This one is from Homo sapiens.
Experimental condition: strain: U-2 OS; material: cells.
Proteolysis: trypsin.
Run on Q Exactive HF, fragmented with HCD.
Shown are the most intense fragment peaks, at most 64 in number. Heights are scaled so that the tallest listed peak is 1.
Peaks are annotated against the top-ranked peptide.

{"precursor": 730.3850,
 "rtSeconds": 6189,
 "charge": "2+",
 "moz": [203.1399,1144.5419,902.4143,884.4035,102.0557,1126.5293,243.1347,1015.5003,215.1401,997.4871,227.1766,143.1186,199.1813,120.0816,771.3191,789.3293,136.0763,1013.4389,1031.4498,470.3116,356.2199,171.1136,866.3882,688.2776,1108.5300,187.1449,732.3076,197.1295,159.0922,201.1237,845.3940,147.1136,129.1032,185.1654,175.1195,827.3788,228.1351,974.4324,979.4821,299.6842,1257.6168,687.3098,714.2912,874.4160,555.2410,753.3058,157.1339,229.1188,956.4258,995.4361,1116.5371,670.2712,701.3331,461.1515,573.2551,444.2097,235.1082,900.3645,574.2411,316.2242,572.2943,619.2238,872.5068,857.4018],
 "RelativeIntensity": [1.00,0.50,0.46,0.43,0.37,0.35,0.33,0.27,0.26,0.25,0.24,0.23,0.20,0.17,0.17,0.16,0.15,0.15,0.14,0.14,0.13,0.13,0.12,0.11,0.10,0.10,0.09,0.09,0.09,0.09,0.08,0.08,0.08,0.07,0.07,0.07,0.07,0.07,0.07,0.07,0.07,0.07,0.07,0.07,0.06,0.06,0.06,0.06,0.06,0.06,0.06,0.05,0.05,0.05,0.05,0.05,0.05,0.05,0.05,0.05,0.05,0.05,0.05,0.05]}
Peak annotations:
102.0557	Imm-E
143.1186	a2
171.1136	b2
187.1449	int TL-CO
197.1295	int TL-H2O
199.1813	int LI-CO
203.1399	y2
215.1401	int TL
227.1766	int LI
228.1351	b3
243.1347	int IE
316.2242	y3
356.2199	int LIE
444.2097	b5
461.1515	int TDED
555.2410	b6-H2O
573.2551	b6
670.2712	b7-H2O
688.2776	b7
771.3191	b8-H2O
789.3293	b8
874.4160	a9
884.4035	b9-H2O
902.4143	b9
997.4871	b10-H2O
1015.5003	b10
1126.5293	b11-H2O
1144.5419	b11
1257.6168	b12
Best match: GLGTDEDTLIEILA
Match probability: 99%
Runners-up: -
Mods: none; Share of listed intensity explained: 69%; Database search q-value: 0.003; Protein match: Annexin A1 (ANXA1, P04083); Cleavage: one end was not made by the enzyme; Order taken from the database: G1-L2, T4-D5, L13-A14